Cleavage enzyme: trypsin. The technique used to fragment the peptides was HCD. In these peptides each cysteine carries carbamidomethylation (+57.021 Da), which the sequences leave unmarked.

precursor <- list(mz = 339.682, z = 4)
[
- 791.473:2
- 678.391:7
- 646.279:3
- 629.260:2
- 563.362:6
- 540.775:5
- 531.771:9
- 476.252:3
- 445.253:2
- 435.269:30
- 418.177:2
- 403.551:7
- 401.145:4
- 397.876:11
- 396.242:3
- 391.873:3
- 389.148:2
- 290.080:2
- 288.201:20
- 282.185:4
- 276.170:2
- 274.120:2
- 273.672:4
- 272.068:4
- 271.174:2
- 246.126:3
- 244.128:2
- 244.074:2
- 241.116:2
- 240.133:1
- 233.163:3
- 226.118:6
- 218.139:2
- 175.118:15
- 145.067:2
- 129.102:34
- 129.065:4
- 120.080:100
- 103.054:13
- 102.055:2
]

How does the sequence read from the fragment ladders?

The precursor, m/z 339.682 with charge state 4+, has neutral mass 1354.699 Da.

The y ions, taken from the C-terminus, build up from water plus a proton (19.018):
y1 175.118: +156.100 = R
y2 288.201: +113.083 = L/I
y3 435.269: +147.068 = F
y4 563.362: +128.093 = K
y5 678.391: +115.029 = D
y6 791.473: +113.082 = L/I
From the final y ion to the full peptide (MH+): 564.23 = an unresolved gap

Combined: <564.23>LDKFLR. These steps give only the mass of each gap. Each L may be isoleucine.

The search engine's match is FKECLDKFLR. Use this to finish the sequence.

564.23: FKEC[Carbamidomethyl], 564.237 by calculation
Peptide mass: 1354.707 Da (calculated).

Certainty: 99%
Ion assignments:
imm. E 102.055
imm. F 120.080
y1 175.118
y3(2+) 218.139
int. DK 244.128
y2-NH3 271.174
int. EC-H2O 272.068
y4-NH3(2+) 273.672
b4-H2O(2+) 274.120
b2 276.170
y4(2+) 282.185
y2 288.201
int. EC 290.080
int. CLD 389.148
y6(2+) 396.242
y9(3+) 403.551
y3 435.269
y7(2+) 476.252
y8-H2O(2+) 531.771
y8(2+) 540.775
y4 563.362
y5 678.391
y6 791.473